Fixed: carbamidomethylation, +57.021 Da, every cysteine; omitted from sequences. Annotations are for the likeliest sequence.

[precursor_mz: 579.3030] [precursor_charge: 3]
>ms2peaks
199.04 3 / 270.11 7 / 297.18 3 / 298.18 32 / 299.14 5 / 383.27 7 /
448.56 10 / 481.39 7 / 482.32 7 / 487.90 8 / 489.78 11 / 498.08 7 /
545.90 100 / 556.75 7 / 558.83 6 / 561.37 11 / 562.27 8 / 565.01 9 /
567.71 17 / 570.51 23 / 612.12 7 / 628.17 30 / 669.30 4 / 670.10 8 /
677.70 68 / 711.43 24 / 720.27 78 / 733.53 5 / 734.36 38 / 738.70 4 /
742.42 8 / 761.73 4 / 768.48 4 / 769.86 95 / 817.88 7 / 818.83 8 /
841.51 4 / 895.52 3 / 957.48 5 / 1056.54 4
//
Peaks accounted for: 199.04 = b2; 270.11 = b3; 298.18 = y2; 383.27 = b4; 448.56 = b8²⁺; 482.32 = b5; 489.78 = y8²⁺ or y12³⁺; 545.90 = y14³⁺ or b10-H2O²⁺; 628.17 = y5 or y10²⁺; 677.70 = y11²⁺; 720.27 = b13²⁺; 734.36 = y12²⁺; 742.42 = y6; 769.86 = y13²⁺; 817.88 = y14²⁺; 841.51 = y7; 895.52 = b8
Peptide: TPALVFEHVNNTDFK[+4.0251] [confident]
Elemental formula: C79H114[2H]4N20O24
Intensity explained: 73%
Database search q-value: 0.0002
Measured neutral mass: 1734.887 Da
Order taken from the database: F6-H8, N10-D13, F14-K15

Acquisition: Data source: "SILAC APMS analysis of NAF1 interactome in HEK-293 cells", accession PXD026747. Source organism: Homo sapiens. Conditions of this sample: strain: Flp-In T-REx 293; material: cells; time: 3 h induction. The protease used was trypsin. MS/MS acquired on LTQ Orbitrap Elite. Fragment m/z values are accurate only to about 0.5.